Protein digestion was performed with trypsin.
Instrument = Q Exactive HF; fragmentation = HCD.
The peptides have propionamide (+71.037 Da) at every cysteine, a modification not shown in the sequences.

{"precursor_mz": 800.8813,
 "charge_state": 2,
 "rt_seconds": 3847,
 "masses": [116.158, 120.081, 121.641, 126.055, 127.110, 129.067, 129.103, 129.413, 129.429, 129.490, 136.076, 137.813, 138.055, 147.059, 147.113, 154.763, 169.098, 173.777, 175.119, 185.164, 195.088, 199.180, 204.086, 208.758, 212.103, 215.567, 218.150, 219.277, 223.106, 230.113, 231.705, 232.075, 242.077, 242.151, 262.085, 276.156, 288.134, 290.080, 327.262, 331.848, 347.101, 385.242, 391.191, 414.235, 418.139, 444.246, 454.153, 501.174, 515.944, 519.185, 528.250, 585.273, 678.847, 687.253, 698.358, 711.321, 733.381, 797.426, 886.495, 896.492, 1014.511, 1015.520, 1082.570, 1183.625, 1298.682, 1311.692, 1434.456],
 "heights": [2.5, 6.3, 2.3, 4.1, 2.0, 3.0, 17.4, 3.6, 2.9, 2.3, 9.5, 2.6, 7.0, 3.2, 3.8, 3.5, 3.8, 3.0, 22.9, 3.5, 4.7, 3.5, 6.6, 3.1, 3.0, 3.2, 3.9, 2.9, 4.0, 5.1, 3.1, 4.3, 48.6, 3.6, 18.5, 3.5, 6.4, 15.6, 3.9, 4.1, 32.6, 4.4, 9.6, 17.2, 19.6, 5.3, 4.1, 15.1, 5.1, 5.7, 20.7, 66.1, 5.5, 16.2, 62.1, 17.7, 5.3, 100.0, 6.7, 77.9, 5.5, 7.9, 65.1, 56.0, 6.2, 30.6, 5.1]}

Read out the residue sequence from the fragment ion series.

The neutral mass calculated from the precursor m/z 800.8813 and charge 2+ is 1599.748 Da.

y ions in order from the C-terminus, measured from water plus a proton (19.018):
y1 175.119: +156.101 = R
y3 391.191: +216.072 = a gap that could be D + T, or E + S
y4 528.250: +137.059 = H
y5 585.273: +57.023 = G
y6 698.358: +113.085 = L/I
y7 797.426: +99.068 = V
y8 896.492: +99.066 = V
y9 1082.570: +186.078 = W
y10 1183.625: +101.055 = T
y ion 1311.692: +128.067 = a gap that could be Q, or A + G
Spacing between the final y ion and MH+: 289.06 = a gap that could be C(+71.04) + D

The b series goes from the N-terminus, and its starting value is a proton (1.007):
b2 290.080: +289.073 = a gap that could be C(+71.04) + D
b3 347.101: +57.021 = G
b4 418.139: +71.038 = A
b5 519.185: +101.046 = T

Together the steps give [289.073]GATWVVLGH[216.072]R, with each open stretch written as its mass. L stands for leucine or isoleucine, which have the same mass.

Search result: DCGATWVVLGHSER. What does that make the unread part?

The gap of 289.073 is DC[+71.0371], calculated 289.073.
The gap of 216.072 is SE, calculated 216.075.
Its calculated mass is 1599.746 Da, and the precursor gives 1599.748.

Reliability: 99%
Explained peaks:
175.119	y1
195.088	internal-GH
212.103	internal-GAT-18
230.113	internal-GAT
232.075	internal-CG
262.085	a2
288.134	internal-TW
290.080	b2
347.101	b3
391.191	y3
418.139	b4
501.174	b5-18
519.185	b5
528.250	y4
585.273	y5
687.253	b6-18
698.358	y6
797.426	y7
896.492	y8
1082.570	y9
1183.625	y10
1311.692	y12